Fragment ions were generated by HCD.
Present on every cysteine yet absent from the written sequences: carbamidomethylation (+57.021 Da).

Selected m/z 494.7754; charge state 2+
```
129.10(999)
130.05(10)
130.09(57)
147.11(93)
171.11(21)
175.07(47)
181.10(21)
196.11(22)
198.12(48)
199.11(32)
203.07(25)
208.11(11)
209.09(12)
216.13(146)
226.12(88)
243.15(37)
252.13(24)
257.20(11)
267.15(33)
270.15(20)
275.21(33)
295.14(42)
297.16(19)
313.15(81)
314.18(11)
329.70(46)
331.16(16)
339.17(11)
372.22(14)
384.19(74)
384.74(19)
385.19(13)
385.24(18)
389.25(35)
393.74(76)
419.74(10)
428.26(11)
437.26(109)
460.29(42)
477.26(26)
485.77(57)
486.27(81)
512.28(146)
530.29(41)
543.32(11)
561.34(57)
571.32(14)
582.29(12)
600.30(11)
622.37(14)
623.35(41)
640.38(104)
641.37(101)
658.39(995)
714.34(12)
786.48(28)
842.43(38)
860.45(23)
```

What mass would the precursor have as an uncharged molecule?
In daltons, 987.536, from (m/z − 1.00728) × 2.

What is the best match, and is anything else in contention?
DSKPTANKK [very strong]

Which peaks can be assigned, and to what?
129.10 y1-H2O
130.09 y1-NH3
147.11 y1
171.11 int. PT-CO
175.07 a2
181.10 int. PT-H2O
198.12 int. SK-H2O
199.11 int. PT
203.07 b2
216.13 int. SK
243.15 int. NK
252.13 int. PTA-H2O
257.20 y2-H2O
270.15 int. PTA
275.21 y2
313.15 b3-H2O
314.18 int. ANK
329.70 y6++
331.16 b3
372.22 y3-NH3
384.19 int. PTAN
384.74 y7-H2O++
385.24 y7-NH3++
389.25 y3
393.74 y7++
428.26 y8-H2O++
437.26 y8++
460.29 y4
485.77 parent-H2O++
486.27 parent-NH3++
512.28 int. PTANK
543.32 y5-H2O
561.34 y5
582.29 b6-H2O
600.30 b6
640.38 y6-H2O
641.37 y6-NH3
658.39 y6
714.34 b7
786.48 y7
842.43 b8

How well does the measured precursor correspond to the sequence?
The calculated value is m/z 494.7747, and the resulting error is +1.4 ppm.

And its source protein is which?
Coronin-1C (CORO1C, Q9ULV4), residues 411 to 419.